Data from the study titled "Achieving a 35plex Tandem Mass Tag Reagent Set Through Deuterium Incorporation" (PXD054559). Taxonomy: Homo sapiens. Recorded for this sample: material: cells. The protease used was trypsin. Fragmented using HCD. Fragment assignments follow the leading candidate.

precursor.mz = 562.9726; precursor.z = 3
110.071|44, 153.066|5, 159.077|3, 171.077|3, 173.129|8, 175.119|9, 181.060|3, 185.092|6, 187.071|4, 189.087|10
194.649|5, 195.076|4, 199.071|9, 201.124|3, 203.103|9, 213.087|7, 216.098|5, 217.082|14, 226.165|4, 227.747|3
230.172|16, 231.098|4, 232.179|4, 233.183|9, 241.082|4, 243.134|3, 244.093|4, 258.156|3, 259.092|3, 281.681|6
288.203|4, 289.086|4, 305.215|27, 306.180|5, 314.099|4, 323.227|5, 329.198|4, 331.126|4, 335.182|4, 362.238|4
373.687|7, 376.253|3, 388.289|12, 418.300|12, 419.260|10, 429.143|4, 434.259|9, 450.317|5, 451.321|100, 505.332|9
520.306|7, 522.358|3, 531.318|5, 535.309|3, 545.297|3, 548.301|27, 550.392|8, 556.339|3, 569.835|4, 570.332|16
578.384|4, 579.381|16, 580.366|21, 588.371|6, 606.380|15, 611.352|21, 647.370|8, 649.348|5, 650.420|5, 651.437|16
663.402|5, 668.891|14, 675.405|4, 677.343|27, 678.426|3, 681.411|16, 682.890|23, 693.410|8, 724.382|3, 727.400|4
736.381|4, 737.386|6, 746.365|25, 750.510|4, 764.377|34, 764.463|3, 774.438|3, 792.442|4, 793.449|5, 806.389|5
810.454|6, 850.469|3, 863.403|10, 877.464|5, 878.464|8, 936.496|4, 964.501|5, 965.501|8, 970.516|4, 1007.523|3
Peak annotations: y1 451.32; y1²⁺ 226.17; y2 580.37; y3 681.41; y4 810.45; b1 362.24; b2 419.26; b3 548.30; b4 677.34; b5 764.38; b6 877.46; y2-H2O²⁺ 281.68; y3-H2O 663.40; y4-H2O 792.44; b5-H2O 746.37; a3 520.31; a4 649.35; a5 736.38; intact tag 305.22
Peptide: [TMTpro]-GGEESLETEK[TMTpro]
Assignment confidence: 99%
Could also be: none found
Chemical formula: C59[13C]14H121N13[15N]4O27 | Precursor mass error: -0.5 ppm | Explained intensity: 37% | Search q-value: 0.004 | Species: Homo sapiens | Measured neutral mass: 1685.896 Da | Stretches of unproven order: none